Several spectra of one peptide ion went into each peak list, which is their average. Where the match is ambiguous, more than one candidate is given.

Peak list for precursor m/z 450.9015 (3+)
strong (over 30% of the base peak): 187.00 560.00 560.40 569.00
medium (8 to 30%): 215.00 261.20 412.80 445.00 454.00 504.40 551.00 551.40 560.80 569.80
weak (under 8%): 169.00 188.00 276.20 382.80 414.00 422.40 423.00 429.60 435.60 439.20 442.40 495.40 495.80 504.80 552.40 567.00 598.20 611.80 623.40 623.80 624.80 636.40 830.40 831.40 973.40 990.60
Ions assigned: {"a(2)": 187.00, "b(2)": 215.00, "y(4)²⁺": 261.20, "y(6)²⁺": 382.80, "y(10)³⁺": 412.80, "y(3)": 422.40, "precursor-H2O³⁺": 445.00, "y(8)-H2O²⁺": 495.40, "y(8)²⁺ or y(4)-NH3": 504.40, "y(9)-H2O²⁺": 560.00, "y(9)²⁺": 569.00, "y(5)": 636.40, "b(7)": 830.40, "b(7) M+1": 831.40, "y(8)-NH3": 990.60}
Match: DVENEKDVFKK
P(correct): 0.99
Modified residues: none
Chemical formula: C59H95N15O21
Intensity explained: 60%

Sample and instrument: The sample was taken from Danio rerio. Peptide fragmentation: CID. Low-resolution MS/MS; allow 0.5 m/z on fragment masses.